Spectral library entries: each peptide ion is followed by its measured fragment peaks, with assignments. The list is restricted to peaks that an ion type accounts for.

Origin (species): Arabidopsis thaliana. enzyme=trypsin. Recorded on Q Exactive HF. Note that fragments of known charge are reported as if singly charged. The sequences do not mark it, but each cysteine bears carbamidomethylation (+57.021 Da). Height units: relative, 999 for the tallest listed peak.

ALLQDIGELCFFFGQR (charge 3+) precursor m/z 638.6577
	133.043 <305> (imm C(cam))
	157.133 <195> (a2)
	158.092 <18> (y1-NH3)
	175.119 <165> (y1)
	185.129 <201> (b2)
	187.072 <86> (int. GE)
	201.124 <56> (int. DI-CO)
	229.118 <30> (int. DI)
	242.150 <94> (int. LQ)
	244.092 <60> (int. QD)
	267.149 <137> (int. FF-CO)
	274.122 <57> (int. LC)
	280.111 <115> (int. CF-CO)
	295.143 <56> (int. FF)
	298.212 <87> (b3)
	300.156 <82> (int. IGE)
	303.176 <41> (y2)
	308.106 <59> (int. CF)
	327.672 <36> (y5++)
	343.173 <47> (y3-NH3)
	357.176 <156> (int. LQD)
	360.198 <448> (y3)
	413.238 <61> (int. IGEL)
	415.181 <37> (int. DIGE)
	426.270 <47> (b4)
	470.259 <53> (int. LLQD)
	490.243 <57> (y4-NH3)
	507.267 <837> (y4)
	523.284 <34> (b5-H2O)
	524.268 <42> (b5-NH3)
	541.298 <143> (b5)
	654.334 <925> (y5)
	711.397 <35> (b7)
	784.368 <43> (y6-NH3)
	801.404 <999> (y6)
	812.452 <22> (a8)
	840.447 <267> (b8)
	953.533 <88> (b9)
	961.434 <652> (y7)
	1074.513 <109> (y8)
	1113.553 <38> (b10)
	1260.585 <119> (y10)
Estimated probability: 0.99